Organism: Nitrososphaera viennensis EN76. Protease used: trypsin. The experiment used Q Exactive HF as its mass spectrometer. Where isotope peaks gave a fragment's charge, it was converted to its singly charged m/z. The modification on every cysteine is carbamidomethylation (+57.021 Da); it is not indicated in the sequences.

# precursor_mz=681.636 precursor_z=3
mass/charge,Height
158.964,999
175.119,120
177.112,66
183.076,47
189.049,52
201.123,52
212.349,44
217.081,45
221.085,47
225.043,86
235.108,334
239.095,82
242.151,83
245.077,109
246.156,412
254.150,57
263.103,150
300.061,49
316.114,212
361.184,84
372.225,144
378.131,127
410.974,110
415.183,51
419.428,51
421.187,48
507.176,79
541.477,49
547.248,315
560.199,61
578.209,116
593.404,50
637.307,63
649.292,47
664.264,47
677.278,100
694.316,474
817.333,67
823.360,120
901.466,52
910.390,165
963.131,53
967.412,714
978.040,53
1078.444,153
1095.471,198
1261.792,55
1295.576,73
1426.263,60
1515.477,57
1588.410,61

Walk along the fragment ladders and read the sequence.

The precursor m/z of 681.636 at charge 3+ translates to a neutral mass of 2041.886 Da.

The y-ion series, read from the C-terminus, with a start of 19.018 (water plus a proton):
y1 175.119: +156.101 = R
y2 246.156: +71.037 = A
y3 361.184: +115.028 = D
y 547.248: +186.064 = possibly W, or A + D, or E + G (order not shown)
y 694.316: +147.068 = F
y 823.360: +129.044 = E
y 910.390: +87.030 = S
y 967.412: +57.022 = G
y 1095.471: +128.059 = Q
y 1295.576: +200.105 = possibly L/I + S, or T + V (order not shown)
Taking the last y ion from MH+ leaves 747.32 = a gap (residues unknown)

In the b series, reading runs from the N-terminus and begins at a proton (1.007):
b2 263.103: +262.096 = possibly D + F, or M + M (order not shown)
b3 378.131: +115.028 = D
b4 507.176: +129.045 = E
b5 578.209: +71.033 = A
b6 677.278: +99.069 = V

Between the cleavages of b 677.278 and y 1295.576, by the precursor mass: 71.05 = A

Partial sequence: <gap 262.096>DEAVA<gap 200.105>QGSEF<gap 186.064>DAR.

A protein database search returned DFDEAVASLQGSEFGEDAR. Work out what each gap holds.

262.096 Da is DF, whose residues add up to 262.095.
200.105 Da is SL, whose residues add up to 200.116.
186.064 Da is GE, whose residues add up to 186.064.
The whole peptide comes to 2041.886 Da, against 2041.886 measured.

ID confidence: firm, 99%
Assignments:
| m/z | ion |
|---|---|
| 175.12 | y1+ |
| 246.16 | y2+ |
| 361.18 | y3+ |
| 547.25 | y5+ |
| 694.32 | y6+ |
| 823.36 | y7+ |
| 910.39 | y8+ |
| 967.41 | y9+ |
| 1095.47 | y10+ |
| 1295.58 | y12+ |
| 263.10 | b2+ |
| 378.13 | b3+ |
| 507.18 | b4+ |
| 578.21 | b5+ |
| 677.28 | b6+ |
| 1078.44 | y10-NH3+ |
| 560.20 | b5-H2O+ |
| 817.33 | b8-H2O+ |
| 235.11 | a2+ |
| 201.12 | internal SL |
| 217.08 | internal SE |
| 242.15 | internal LQ |
| 245.08 | internal DE |
| 316.11 | internal DEA |
| 415.18 | internal DEAV |